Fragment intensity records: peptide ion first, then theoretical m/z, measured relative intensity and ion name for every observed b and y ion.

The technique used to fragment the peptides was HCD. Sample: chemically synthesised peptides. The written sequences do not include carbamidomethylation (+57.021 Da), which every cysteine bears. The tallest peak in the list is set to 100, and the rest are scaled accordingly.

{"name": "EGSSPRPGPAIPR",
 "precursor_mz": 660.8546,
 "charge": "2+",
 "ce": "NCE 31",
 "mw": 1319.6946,
 "productMz": [175.119,187.071,272.172,468.730,480.791,567.823,596.333,614.289,707.420,936.453,1049.537,1146.590],
 "relInt": [29,4,26,4,21,6,100,12,50,12,38,11],
 "assignment": ["y1+","b2+","y2+","b10++","y9++","y11++","y12++","b6+","y7+","b10+","b11+","b12+"]}

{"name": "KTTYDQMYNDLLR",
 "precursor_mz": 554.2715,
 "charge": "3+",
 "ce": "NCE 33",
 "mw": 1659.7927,
 "productMz": [175.119,230.150,288.203,305.148,331.198,369.177,397.214,401.287,434.697,494.261,516.314,609.288,630.357,737.346,793.420,868.387,924.461,1031.450],
 "relInt": [46,4,27,2,4,3,4,37,1,9,39,24,100,37,68,20,12,2],
 "assignment": ["y1+","b2+","y2+","b5++","b3+","b6++","y6++","y3+","b7++","b4+","y4+","b5+","y5+","b6+","y6+","b7+","y7+","b8+"]}

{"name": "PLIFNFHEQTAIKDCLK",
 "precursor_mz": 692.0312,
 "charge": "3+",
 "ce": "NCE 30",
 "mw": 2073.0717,
 "productMz": [147.113,211.144,260.197,324.228,420.228,535.254,603.313,663.349,671.843,745.377,776.433,802.398,847.471,869.467,875.933,932.475,948.518,989.017,998.509,1076.577,1205.620,1342.678],
 "relInt": [36,100,12,16,13,19,4,21,30,13,12,25,13,4,68,84,14,30,4,11,10,5],
 "assignment": ["y1+","b2+","y2+","b3+","y3+","y4+","y10++","y5+","y11++","y12++","y6+","y13++","y7+","b7+","y14++","y15++","y8+","y16++","b8+","y9+","y10+","y11+"]}

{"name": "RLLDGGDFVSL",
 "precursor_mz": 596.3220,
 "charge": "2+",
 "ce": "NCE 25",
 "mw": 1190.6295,
 "productMz": [132.102,219.134,318.202,364.190,383.277,437.725,487.259,498.303,530.775,555.325,612.346,727.373,809.368,874.442,922.452,973.510,1060.542],
 "relInt": [12,87,4,1,2,11,14,4,26,1,1,23,1,62,1,100,10],
 "assignment": ["y1+","y2+","y3+","b7++","b3+","b8++","b9++","b4+","b10++","b5+","b6+","b7+","y8+","b8+","y9+","b9+","b10+"]}

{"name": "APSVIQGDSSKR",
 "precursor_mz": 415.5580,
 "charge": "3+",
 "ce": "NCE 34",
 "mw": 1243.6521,
 "productMz": [169.097,175.119,239.143,389.196,390.246,445.738,477.278,495.272,538.788,592.305,649.326,777.385,890.469],
 "relInt": [37,93,23,35,16,45,40,14,48,12,100,66,27],
 "assignment": ["b2+","y1+","y4++","y7++","y3+","y8++","y4+","y9++","y10++","y5+","y6+","y7+","y8+"]}